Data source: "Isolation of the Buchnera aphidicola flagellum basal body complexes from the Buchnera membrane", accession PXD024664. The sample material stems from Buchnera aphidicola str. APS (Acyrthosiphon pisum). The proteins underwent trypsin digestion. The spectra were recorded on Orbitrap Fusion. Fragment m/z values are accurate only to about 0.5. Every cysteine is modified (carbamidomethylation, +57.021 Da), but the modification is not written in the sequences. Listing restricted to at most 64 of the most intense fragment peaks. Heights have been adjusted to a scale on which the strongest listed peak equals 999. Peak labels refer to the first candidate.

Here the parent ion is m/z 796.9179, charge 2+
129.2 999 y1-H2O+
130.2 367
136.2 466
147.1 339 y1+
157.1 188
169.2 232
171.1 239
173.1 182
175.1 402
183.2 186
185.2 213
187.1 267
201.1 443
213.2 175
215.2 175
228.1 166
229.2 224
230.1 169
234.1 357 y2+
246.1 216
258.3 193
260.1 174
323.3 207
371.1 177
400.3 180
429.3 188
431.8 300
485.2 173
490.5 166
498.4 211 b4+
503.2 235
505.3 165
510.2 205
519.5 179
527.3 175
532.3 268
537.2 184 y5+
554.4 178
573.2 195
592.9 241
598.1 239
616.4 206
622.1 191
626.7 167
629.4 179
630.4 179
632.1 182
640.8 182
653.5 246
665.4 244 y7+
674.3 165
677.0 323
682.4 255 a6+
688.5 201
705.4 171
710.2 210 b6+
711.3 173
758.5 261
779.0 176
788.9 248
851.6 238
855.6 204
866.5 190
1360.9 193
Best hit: LRDIVISMGASTDSK (0.90)
PTMs: none
Formula: C66H117N19O24S
Calculated monoisotopic mass: 1591.8240 Da
Error: -1.7 ppm
Share of listed intensity explained: 19%
Cleavages seen: 6 of 14
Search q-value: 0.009
Measured neutral mass: 1591.821 Da